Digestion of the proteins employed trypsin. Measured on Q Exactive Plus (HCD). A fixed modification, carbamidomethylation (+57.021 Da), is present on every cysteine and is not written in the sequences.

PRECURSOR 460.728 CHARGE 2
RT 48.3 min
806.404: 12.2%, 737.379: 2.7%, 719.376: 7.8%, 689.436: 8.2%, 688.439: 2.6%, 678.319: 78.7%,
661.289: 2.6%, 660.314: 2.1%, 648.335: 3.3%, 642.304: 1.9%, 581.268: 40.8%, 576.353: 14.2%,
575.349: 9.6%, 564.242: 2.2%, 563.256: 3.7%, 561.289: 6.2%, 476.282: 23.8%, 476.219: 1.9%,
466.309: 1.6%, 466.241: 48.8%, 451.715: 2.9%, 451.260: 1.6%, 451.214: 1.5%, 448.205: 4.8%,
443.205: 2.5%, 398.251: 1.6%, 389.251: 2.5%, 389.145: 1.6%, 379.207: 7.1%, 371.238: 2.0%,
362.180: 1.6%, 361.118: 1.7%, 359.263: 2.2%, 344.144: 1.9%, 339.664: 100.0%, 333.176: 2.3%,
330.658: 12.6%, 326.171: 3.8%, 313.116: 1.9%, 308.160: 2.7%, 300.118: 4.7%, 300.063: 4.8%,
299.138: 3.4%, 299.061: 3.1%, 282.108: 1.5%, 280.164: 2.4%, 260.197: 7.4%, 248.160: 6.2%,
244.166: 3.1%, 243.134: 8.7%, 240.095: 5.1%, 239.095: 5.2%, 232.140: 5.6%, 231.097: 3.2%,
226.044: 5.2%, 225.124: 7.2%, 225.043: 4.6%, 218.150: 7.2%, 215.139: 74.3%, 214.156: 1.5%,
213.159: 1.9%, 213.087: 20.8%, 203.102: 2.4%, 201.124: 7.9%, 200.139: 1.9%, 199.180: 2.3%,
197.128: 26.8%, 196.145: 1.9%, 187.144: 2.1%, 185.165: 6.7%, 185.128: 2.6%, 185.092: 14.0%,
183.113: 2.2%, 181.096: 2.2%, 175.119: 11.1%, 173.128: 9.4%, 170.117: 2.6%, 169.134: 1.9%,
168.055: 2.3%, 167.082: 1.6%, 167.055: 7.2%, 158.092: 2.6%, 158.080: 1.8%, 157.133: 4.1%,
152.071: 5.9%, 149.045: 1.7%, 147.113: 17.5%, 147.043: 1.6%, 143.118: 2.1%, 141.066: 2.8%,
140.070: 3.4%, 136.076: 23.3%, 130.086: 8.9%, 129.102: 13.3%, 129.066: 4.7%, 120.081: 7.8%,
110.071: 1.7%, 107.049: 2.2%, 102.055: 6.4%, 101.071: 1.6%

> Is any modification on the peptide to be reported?
No, there is none to report.

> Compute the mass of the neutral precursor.
919.441 Da; that is (m/z − 1.00728) times 2.

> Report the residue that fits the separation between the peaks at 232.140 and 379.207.
The residue matching the gap of 147.067 is phenylalanine (F), residue mass 147.068.

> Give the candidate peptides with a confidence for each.
ELPDSFGR (prob. 0.99)

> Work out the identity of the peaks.
a1 at 102.06, immonium F at 120.08, y1-NH3 at 158.09, y1 at 175.12, internal PD-CO at 185.09, internal PD at 213.09, a2 at 215.14, b2-H2O at 225.12, y2 at 232.14, b2 at 243.13, internal PDS-H2O at 282.11, internal PDS at 300.12, internal LPD at 326.17, y6-H2O++ at 330.66, y6++ at 339.66, y3-NH3 at 362.18, y3 at 379.21, y4 at 466.24, y5-H2O at 563.26, y5-NH3 at 564.24, y5 at 581.27, y6-H2O at 660.31, y6-NH3 at 661.29, y6 at 678.32
Probable co-eluting peptide: ETLVSTLR, 2+, precursor 459.77. Ions: b2 at 231.10, y3 at 389.25, y4 at 476.28, y5 at 575.35, y6 at 688.44